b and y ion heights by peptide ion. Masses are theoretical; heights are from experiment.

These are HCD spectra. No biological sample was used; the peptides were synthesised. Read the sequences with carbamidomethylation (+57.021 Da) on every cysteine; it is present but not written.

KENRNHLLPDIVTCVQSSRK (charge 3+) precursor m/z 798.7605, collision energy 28
390.199, 6 (b6^2)
390.246, 3 (y3)
446.741, 42 (b7^2)
477.278, 7 (y4)
483.245, 9 (y8^2)
503.283, 100 (b8^2)
532.779, 4 (y9^2)
551.809, 5 (b9^2)
589.322, 8 (y10^2)
605.337, 13 (y5)
609.323, 46 (b10^2)
665.865, 30 (b11^2)
695.361, 56 (y12^2)
704.405, 9 (y6)
715.399, 36 (b12^2)
751.903, 13 (y13^2)
765.923, 5 (b13^2)
779.391, 4 (b6)
845.938, 5 (b14^2)
864.436, 17 (y7)
892.475, 14 (b7)
895.473, 5 (b15^2)
965.483, 45 (y8)
1005.559, 43 (b8)
1064.552, 20 (y9)
1133.590, 5 (y19^2)
1177.636, 8 (y10)
1389.715, 24 (y12)

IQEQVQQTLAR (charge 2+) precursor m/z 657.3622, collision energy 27
175.119, 10 (y1)
242.150, 85 (b2)
246.156, 18 (y2)
358.706, 1 (y6^2)
359.240, 11 (y3)
371.193, 22 (b3)
408.240, 2 (y7^2)
460.288, 22 (y4)
472.270, 2 (y8^2)
499.251, 13 (b4)
536.791, 4 (y9^2)
588.346, 28 (y5)
598.320, 11 (b5)
600.820, 16 (y10^2)
716.405, 64 (y6)
726.378, 3 (b6)
815.473, 37 (y7)
854.437, 2 (b7)
943.532, 34 (y8)
955.484, 1 (b8)
1068.568, 1 (b9)
1072.575, 100 (y9)
1139.605, 1 (b10)
1200.633, 2 (y10)

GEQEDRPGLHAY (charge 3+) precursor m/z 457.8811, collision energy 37
182.081, 100 (y1)
187.071, 72 (b2)
253.118, 46 (y2)
315.130, 3 (b3)
329.171, 5 (y6^2)
390.177, 39 (y3)
407.222, 15 (y7^2)
464.735, 12 (y8^2)
560.283, 9 (y5)
593.286, 6 (y10^2)
657.336, 24 (y6)
813.437, 8 (y7)
928.464, 10 (y8)
1057.506, 9 (y9)

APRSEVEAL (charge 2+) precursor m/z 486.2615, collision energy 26
132.102, 46 (y1)
169.097, 1 (b2)
203.139, 50 (y2)
271.140, 1 (b5^2)
320.674, 4 (b6^2)
325.198, 1 (b3)
332.182, 3 (y3)
385.196, 40 (b7^2)
420.714, 21 (b8^2)
431.250, 1 (y4)
450.743, 1 (y8^2)
541.273, 12 (b5)
640.341, 30 (b6)
769.384, 100 (b7)
803.426, 1 (y7)
840.421, 59 (b8)
900.479, 1 (y8)

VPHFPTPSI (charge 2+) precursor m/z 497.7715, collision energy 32
110.071, 10 (H immonium)
132.102, 43 (y1)
197.128, 7 (b2)
219.134, 24 (y2)
289.658, 1 (b5^2)
316.187, 100 (y3)
334.187, 31 (b3)
340.182, 8 (b6^2)
388.708, 5 (b7^2)
417.234, 5 (y4)
432.224, 4 (b8^2)
481.256, 70 (b4)
514.287, 4 (y5)
578.309, 9 (b5)
661.356, 44 (y6)
679.356, 74 (b6)
798.414, 2 (y7)
863.441, 21 (b8)
895.467, 5 (y8)

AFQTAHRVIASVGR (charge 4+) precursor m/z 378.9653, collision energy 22
175.119, 19 (y1)
219.113, 17 (b2)
232.140, 24 (y2)
331.209, 12 (y3)
332.202, 9 (y9^3)
389.563, 9 (y11^3)
418.241, 15 (y4)
429.269, 7 (y8^2)
432.249, 41 (y12^3)
481.272, 100 (y13^3)
489.278, 22 (y5)
497.799, 13 (y9^2)
533.317, 21 (y10^2)
548.307, 15 (b10^2)
583.841, 60 (y11^2)
591.823, 20 (b11^2)
602.362, 7 (y6)
647.871, 7 (y12^2)